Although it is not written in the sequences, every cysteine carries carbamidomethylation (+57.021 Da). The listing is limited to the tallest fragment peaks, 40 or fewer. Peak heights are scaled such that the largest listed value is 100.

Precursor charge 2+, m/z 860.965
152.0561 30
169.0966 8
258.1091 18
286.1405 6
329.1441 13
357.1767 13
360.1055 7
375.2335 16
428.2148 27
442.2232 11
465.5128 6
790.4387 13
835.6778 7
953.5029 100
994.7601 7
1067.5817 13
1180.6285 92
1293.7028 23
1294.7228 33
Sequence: VADAAINIYSSAAVLSR
Certainty: probable
Calculated monoisotopic mass: 1719.9155 Da; Backbone bonds with an ion: 7 of 16; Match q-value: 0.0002; Protein: Very long-chain specific acyl-CoA dehydrogenase, mitochondrial (acdh-12, Q19057); Location: 526-542; Taxon: Caenorhabditis elegans; Precursor neutral mass: 1719.915 Da; Order not fixed by the main ion series: V1-D3, N7-I8, S10-V14, L15-R17
Ion assignments: 375.2335 = y3 +LSR, 790.4387 = y8, 953.5029 = y9 +Y, 1180.6285 = y11 +NI, 1293.7028 = y12 +I, 286.1405 = b3 +VAD, 357.1767 = b4 +A, 428.2148 = b5 +A, 258.1091 = ADA internal, 329.1441 = ADAA internal

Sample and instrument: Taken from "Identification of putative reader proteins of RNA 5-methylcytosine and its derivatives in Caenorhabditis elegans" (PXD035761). Source organism: Caenorhabditis elegans. Experimental condition: material: whole worm lysate, RNA bait pulldown; time: gravid adult; medium: NGM plates with E. coli HB101. Enzyme: trypsin. Analysis was carried out on Q Exactive. Fragment peaks have been charge-reduced to 1+ wherever their charge could be determined.